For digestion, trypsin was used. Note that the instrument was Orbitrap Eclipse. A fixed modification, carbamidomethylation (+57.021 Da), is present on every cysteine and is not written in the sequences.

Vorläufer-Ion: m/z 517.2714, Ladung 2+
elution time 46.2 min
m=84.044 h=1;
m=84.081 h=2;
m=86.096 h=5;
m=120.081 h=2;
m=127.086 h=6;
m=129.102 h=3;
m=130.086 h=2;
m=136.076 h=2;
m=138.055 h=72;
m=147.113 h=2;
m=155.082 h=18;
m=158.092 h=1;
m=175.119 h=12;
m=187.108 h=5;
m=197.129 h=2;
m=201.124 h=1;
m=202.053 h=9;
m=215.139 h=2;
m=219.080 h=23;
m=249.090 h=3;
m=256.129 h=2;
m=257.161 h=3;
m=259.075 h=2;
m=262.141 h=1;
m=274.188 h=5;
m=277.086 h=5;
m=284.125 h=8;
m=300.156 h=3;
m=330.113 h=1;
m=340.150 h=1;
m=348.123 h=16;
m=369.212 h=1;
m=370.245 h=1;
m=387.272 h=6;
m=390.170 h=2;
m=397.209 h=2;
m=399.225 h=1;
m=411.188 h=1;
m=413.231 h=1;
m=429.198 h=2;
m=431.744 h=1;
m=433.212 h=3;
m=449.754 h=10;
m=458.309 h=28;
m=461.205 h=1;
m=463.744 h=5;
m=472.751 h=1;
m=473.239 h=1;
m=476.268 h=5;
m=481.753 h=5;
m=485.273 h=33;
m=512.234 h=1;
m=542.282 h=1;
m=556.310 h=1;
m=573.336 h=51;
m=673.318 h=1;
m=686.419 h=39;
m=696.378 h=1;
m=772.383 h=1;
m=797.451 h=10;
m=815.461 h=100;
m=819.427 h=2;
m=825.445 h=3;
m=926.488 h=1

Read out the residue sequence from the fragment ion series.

The neutral mass is 1032.528 Da for the 2+ precursor at m/z 517.2714.

y series, C-terminal end first, starting from the mass of water plus a proton (19.018):
y1 175.119: +156.101 = R
y2 274.188: +99.069 = V
y3 387.272: +113.084 = L/I
y4 458.309: +71.037 = A
y5 573.336: +115.027 = D
y6 686.419: +113.083 = L/I
y7 815.461: +129.042 = E
Gap from the last y ion to MH+: 218.07 = perhaps A + M(+15.99), or M + S (order unknown)

The b ions, taken from the N-terminus, build up from a proton (1.007):
b2 219.080: +218.073 = perhaps A + M(+15.99), or M + S (order unknown)
b3 348.123: +129.043 = E
b4 461.205: +113.082 = L/I

The steps fix [218.073 Da]ELDALVR, where a mass stands for residues that they leave open. Mass does not tell L from I, so L stands for either.

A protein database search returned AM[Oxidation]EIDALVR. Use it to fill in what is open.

- AM[Oxidation]: calculated 218.073, observed 218.073
Its calculated mass is 1032.527 Da, and the precursor gives 1032.528.

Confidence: 0.99
Fragment matches: 815.461 -> y7+, 573.336 -> y5+, 686.419 -> y6+, 485.273 -> precursor-CH4SO++, 458.309 -> y4+, 219.080 -> b2+, 155.082 -> b2-CH4SO+, 348.123 -> b3+, 175.119 -> y1+, 449.754 -> y8-CH4SO++, 797.451 -> y7-H2O+, 284.125 -> b3-CH4SO+, 387.272 -> y3+, 277.086 -> internal M[Oxidation]E, 481.753 -> y8++, 274.188 -> y2+, 86.096 -> imm(L/I), 433.212 -> a4+, 249.090 -> internal M[Oxidation]E-CO, 300.156 -> internal IDA, 257.161 -> y2-NH3+, 390.170 -> internal M[Oxidation]EI, 429.198 -> internal EIDA, 397.209 -> b4-CH4SO+, 259.075 -> internal M[Oxidation]E-H2O, 473.239 -> y8-NH3++, 370.245 -> y3-NH3+, 84.044 -> imm(E-H2O), 512.234 -> b5-CH4SO+, 158.092 -> y1-NH3+, 556.310 -> y5-NH3+, 461.205 -> b4+, 330.113 -> b3-H2O+, 399.225 -> internal DALV, 472.751 -> y8-H2O++